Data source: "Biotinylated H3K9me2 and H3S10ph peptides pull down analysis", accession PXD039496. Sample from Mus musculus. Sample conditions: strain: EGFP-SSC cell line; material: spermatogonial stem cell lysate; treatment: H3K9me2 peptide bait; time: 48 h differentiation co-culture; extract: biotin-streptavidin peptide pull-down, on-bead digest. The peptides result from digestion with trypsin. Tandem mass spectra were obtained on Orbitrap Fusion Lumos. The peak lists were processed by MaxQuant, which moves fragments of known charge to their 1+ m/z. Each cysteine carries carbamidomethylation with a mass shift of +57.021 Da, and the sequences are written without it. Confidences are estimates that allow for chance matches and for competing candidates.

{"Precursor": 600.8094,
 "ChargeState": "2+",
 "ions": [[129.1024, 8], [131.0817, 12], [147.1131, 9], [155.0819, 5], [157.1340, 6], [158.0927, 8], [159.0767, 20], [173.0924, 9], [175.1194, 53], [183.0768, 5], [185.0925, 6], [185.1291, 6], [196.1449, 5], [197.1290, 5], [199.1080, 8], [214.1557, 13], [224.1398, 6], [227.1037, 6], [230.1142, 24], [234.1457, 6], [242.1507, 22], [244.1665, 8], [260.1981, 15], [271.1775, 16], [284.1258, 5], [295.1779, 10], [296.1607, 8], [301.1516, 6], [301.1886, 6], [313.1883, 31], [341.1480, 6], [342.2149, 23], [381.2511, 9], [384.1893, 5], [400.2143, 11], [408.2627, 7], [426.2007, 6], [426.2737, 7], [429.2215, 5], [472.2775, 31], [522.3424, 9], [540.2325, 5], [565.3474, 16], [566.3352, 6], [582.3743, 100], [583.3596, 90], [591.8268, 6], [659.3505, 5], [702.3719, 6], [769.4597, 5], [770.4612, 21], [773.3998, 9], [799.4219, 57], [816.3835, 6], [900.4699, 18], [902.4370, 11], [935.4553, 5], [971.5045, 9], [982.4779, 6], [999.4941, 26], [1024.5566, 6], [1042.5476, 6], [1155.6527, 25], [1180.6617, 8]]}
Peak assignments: y1 +K (147.1131), y2 +L (260.1981), y4 +PD (472.2775), y6 +TE (702.3719), y7 +P (799.4219), y7++ (400.2143), y8 +T (900.4699), y9 +A (971.5045), y10 +A (1042.5476), b2 +SA (159.0767), b3 +A (230.1142), b4 +A (301.1516), y1-H2O (129.1024), b5-H2O (384.1893), a2 (131.0817), int. PTEPD (540.2325)
Likeliest peptide: SAAATPTEPDLK
Chance of being right: 0.99
Share of listed intensity explained: 26% | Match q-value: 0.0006 | Protein: 28S rRNA (cytosine-C(5))-methyltransferase (Nop2, Q922K7) | Organism: Mus musculus | Specificity: one end was not made by the enzyme | Order not shown by the fragments: S1-A2, T7-E8, P9-D10